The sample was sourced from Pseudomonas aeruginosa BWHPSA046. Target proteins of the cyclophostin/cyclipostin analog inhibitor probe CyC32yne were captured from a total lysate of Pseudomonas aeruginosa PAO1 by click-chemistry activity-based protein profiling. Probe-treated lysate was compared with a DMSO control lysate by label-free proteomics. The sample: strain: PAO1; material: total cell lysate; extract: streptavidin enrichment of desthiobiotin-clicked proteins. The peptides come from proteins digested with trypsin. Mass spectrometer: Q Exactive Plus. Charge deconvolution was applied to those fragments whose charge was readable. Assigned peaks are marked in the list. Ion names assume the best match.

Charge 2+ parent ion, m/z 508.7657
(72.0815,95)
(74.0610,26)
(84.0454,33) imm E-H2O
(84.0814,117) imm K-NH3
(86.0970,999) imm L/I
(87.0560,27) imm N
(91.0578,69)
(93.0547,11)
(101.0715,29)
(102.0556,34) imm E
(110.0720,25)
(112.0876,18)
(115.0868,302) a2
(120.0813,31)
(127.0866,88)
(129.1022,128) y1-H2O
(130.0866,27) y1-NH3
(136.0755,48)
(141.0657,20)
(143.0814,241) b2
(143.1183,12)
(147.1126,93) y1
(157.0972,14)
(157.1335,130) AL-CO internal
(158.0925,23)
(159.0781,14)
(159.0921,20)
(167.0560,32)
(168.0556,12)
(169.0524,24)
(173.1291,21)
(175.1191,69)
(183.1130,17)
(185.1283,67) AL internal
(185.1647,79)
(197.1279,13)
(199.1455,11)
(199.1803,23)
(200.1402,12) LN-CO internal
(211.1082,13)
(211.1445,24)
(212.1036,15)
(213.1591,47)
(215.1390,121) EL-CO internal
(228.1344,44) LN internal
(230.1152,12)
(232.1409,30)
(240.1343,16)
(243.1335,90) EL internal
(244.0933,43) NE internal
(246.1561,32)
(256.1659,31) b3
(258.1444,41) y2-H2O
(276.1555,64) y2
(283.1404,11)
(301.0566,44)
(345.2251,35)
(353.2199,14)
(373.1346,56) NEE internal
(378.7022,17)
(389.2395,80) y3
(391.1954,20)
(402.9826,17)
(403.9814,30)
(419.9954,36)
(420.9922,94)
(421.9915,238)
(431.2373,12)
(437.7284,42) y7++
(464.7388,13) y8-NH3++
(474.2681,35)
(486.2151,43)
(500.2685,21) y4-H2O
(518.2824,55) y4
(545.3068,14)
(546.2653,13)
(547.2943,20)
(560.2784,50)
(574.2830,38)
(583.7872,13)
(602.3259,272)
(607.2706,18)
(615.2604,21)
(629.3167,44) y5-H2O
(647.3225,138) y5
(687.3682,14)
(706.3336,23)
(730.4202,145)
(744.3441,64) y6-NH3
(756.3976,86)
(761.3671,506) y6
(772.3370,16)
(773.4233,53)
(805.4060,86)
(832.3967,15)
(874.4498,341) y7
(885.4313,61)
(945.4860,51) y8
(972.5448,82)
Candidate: AALNEELEK (confidence 0.99)
Formula: C43H73N11O17
Mass error: -1.7 ppm
Matched intensity: 60%
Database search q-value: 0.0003
Residues the ladder does not order: none